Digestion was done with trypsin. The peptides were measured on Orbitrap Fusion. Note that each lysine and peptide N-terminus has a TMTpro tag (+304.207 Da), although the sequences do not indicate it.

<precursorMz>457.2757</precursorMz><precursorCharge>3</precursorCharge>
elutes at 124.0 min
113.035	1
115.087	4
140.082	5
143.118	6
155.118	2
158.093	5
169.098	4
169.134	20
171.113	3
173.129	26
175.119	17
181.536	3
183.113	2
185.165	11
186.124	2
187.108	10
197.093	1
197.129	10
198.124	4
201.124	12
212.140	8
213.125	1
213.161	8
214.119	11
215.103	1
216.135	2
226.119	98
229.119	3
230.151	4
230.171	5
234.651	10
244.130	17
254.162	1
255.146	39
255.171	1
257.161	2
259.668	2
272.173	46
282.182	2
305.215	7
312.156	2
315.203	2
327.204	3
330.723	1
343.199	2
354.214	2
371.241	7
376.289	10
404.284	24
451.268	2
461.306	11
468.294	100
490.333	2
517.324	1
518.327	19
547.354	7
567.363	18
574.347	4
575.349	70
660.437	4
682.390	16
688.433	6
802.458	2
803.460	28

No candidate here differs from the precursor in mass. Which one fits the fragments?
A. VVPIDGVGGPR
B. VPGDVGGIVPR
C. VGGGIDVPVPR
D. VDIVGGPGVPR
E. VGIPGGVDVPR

Option C.

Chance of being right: 99%
Assigned peaks: 175.119 [y1]; 272.173 [y2]; 371.241 [y3]; 186.124 [y3^2]; 468.294 [y4]; 234.651 [y4^2]; 567.363 [y5]; 682.390 [y6]; 404.284 [b1]; 461.306 [b2]; 518.327 [b3]; 575.349 [b4]; 688.433 [b5]; 803.460 [b6]; 158.093 [y1-NH3]; 254.162 [y2-H2O]; 255.146 [y2-NH3]; 354.214 [y3-NH3]; 376.289 [a1]; 490.333 [a3]; 547.354 [a4]; 660.437 [a5]; 143.118 [int. GI-CO]; 169.134 [int. VP-CO]; 171.113 [int. GI]; 187.108 [int. DV-CO]; 197.129 [int. VP]; 201.124 [int. ID-CO]; 215.103 [int. DV]; 229.119 [int. ID]; 312.156 [int. DVP]; 305.215 [cleaved tag]